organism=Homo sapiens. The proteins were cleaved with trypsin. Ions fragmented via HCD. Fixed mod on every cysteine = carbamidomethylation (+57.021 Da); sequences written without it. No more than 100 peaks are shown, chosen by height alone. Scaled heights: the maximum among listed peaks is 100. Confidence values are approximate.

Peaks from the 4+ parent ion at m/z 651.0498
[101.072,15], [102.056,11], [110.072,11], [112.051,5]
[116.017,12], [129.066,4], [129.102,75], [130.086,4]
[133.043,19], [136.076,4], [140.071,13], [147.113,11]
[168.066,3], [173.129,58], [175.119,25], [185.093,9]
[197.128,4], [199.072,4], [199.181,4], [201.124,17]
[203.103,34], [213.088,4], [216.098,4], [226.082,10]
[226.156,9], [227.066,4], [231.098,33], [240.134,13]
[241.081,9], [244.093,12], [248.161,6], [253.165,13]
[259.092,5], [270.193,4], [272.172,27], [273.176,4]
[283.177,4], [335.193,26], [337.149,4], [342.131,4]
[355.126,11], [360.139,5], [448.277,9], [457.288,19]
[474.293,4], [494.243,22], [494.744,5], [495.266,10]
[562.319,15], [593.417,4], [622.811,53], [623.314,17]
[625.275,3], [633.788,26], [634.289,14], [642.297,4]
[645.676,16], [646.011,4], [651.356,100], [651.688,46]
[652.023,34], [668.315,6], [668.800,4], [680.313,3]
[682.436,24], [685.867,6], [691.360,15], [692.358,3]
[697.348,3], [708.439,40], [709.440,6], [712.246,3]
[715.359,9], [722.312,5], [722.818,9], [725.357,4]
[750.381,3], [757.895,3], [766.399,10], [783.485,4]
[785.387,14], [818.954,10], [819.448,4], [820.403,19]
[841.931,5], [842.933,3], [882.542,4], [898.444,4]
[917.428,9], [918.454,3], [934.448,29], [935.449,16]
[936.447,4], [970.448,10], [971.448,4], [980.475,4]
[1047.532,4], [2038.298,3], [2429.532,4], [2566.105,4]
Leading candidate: TEENKIQHN[Deamidated]GNCQLNEENLSTK - more likely than not, 80%; else TEENKIQHNGN[Deamidated]CQLNEENLSTK - less likely, 15%
Protein: Splicing regulatory glutamine/lysine-rich protein 1 (SREK1, Q8WXA9) | Precursor neutral mass: 2600.170 Da
Interpreted peaks for the leading candidate:
mz,ion
147.113,y1
248.161,y2
335.193,y3
448.277,y4
562.319,y5
691.360,y6
820.403,y7
934.448,y8
1047.532,y9
668.315,y11^2
231.098,b2
360.139,b3
715.359,b6
980.475,b8
633.788,b11^2
129.102,y1-H2O
130.086,y1-NH3
917.428,y8-NH3
213.088,b2-H2O
342.131,b3-H2O
697.348,b6-H2O
625.275,b11-NH3^2
203.103,a2
101.072,imm(Q)
102.056,imm(E)
110.072,imm(H)
133.043,imm(C(cam))
634.289,b11^2 isotope
692.358,y6 isotope
935.449,y8 isotope
936.447,y8 2nd isotope